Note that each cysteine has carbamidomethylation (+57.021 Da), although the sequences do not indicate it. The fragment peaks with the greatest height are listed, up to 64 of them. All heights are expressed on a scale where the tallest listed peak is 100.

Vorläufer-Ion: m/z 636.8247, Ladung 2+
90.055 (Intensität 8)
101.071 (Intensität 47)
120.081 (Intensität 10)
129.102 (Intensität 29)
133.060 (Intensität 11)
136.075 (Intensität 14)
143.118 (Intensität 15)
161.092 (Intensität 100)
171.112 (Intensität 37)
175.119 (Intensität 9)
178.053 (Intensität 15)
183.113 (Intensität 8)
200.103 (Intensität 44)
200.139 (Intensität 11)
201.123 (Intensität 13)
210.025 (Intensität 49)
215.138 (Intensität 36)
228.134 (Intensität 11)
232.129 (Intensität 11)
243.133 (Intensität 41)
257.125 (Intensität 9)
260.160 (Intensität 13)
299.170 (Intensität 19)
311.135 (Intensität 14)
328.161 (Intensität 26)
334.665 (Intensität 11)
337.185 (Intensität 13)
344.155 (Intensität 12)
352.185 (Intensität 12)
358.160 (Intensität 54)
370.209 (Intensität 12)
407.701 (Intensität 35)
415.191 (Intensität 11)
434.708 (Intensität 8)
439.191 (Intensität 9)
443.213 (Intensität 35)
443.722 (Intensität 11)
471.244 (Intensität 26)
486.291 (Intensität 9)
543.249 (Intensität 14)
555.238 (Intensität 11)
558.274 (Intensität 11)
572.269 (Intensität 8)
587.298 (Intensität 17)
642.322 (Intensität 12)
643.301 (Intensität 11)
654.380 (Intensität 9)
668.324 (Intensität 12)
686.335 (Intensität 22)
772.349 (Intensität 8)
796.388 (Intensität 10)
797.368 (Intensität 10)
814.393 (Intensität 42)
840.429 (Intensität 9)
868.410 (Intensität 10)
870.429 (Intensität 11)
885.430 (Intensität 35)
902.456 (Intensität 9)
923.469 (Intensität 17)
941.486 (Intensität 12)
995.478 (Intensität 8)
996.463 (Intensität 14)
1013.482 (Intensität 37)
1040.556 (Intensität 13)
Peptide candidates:
* IEDLSQQAQVAA: secure
Modified residues: none; Chemical formula: C53H89N15O21; Error: -0.7 ppm; Backbone bonds with an ion: 10 of 11; Peptide ends: one end was not made by the enzyme; Residues whose order the peaks leave open: I1-E2
Fragment matches:
90.055 (Intensität 8) = y1
101.071 (Intensität 47) = immonium Q
120.081 (Intensität 10) = n/a
129.102 (Intensität 29) = n/a
133.060 (Intensität 11) = n/a
136.075 (Intensität 14) = n/a
143.118 (Intensität 15) = n/a
161.092 (Intensität 100) = y2
171.112 (Intensität 37) = n/a
175.119 (Intensität 9) = n/a
178.053 (Intensität 15) = n/a
183.113 (Intensität 8) = n/a
200.103 (Intensität 44) = n/a
200.139 (Intensität 11) = n/a
201.123 (Intensität 13) = n/a
210.025 (Intensität 49) = n/a
215.138 (Intensität 36) = a2
228.134 (Intensität 11) = n/a
232.129 (Intensität 11) = n/a
243.133 (Intensität 41) = b2
257.125 (Intensität 9) = n/a
260.160 (Intensität 13) = y3
299.170 (Intensität 19) = internal AQV
311.135 (Intensität 14) = n/a
328.161 (Intensität 26) = internal QQA
334.665 (Intensität 11) = n/a
337.185 (Intensität 13) = n/a
344.155 (Intensität 12) = internal SQQ
352.185 (Intensität 12) = n/a
358.160 (Intensität 54) = b3
370.209 (Intensität 12) = y4-H2O
407.701 (Intensität 35) = n/a
415.191 (Intensität 11) = internal SQQA
434.708 (Intensität 8) = n/a
439.191 (Intensität 9) = n/a
443.213 (Intensität 35) = n/a
443.722 (Intensität 11) = n/a
471.244 (Intensität 26) = b4
486.291 (Intensität 9) = n/a
543.249 (Intensität 14) = n/a
555.238 (Intensität 11) = n/a
558.274 (Intensität 11) = b5
572.269 (Intensität 8) = n/a
587.298 (Intensität 17) = n/a
642.322 (Intensität 12) = n/a
643.301 (Intensität 11) = n/a
654.380 (Intensität 9) = n/a
668.324 (Intensität 12) = b6-H2O
686.335 (Intensität 22) = b6
772.349 (Intensität 8) = n/a
796.388 (Intensität 10) = b7-H2O
797.368 (Intensität 10) = b7-NH3
814.393 (Intensität 42) = b7
840.429 (Intensität 9) = n/a
868.410 (Intensität 10) = b8-NH3
870.429 (Intensität 11) = n/a
885.430 (Intensität 35) = b8
902.456 (Intensität 9) = n/a
923.469 (Intensität 17) = n/a
941.486 (Intensität 12) = n/a
995.478 (Intensität 8) = b9-H2O
996.463 (Intensität 14) = b9-NH3
1013.482 (Intensität 37) = b9
1040.556 (Intensität 13) = n/a

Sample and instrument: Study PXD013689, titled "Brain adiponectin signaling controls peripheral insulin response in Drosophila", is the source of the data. Organism(s): Drosophila melanogaster. Co-immunoprecipitation mass spectrometry was used to find endogenous interactors of the Drosophila adiponectin receptor (AdipoR). Myc-tagged AdipoR was pulled down with anti-Myc beads from larvae that express it ubiquitously. Wild-type larvae and larvae expressing an unrelated Myc-tagged seven-pass membrane protein (Smo-myc) served as negative controls, and co-expression with human adiponectin served as a positive control, each in triplicate. Sample conditions: material: whole larvae lysate; extract: anti-Myc immunoprecipitation. The sample was digested using trypsin. MS used: Q Exactive.